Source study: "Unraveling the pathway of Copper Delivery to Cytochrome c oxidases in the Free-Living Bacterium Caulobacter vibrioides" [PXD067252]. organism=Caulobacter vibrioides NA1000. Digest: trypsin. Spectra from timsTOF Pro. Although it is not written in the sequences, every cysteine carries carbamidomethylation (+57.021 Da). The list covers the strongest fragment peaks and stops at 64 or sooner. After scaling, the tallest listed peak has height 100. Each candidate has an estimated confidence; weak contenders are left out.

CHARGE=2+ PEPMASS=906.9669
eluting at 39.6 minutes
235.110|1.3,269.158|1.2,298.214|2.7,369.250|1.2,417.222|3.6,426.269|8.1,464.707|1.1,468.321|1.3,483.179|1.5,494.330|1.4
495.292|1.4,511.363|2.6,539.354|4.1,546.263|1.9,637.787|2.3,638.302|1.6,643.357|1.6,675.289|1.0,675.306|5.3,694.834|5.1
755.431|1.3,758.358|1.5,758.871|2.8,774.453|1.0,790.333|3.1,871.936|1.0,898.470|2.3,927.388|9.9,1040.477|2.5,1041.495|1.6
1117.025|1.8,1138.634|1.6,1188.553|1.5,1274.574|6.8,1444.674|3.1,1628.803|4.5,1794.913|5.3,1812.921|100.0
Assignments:
- y(3) +NQR, 417.22
- y(4) +E, 546.26
- y(5) +E, 675.31
- y(6) +D, 790.33
- y(7) +H, 927.39
- y(8) +I, 1040.48
- y(10) +SF, 1274.57
- y(10)^2+, 637.79
- y(12) +GL, 1444.67
- y(13)^2+ +A, 758.36
- y(14) +L, 1628.80
- b(3) +ALL, 298.21
- b(4) +A, 369.25
- b(5) +G, 426.27
- b(6) +L, 539.35
- b(11), 1138.63
- b(8)-H2O, 755.43
- a(6), 511.36
- precursor, 1812.92
Ranking:
  ALLAGLSFIHDEENQR, 0.99
Formula: C79H125N23O26 | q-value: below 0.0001 | Protein match: Ribonuclease BN (CCNA_01916, A0A0H3CAM7) | Location: 142-157 | Measured neutral mass: 1811.919 Da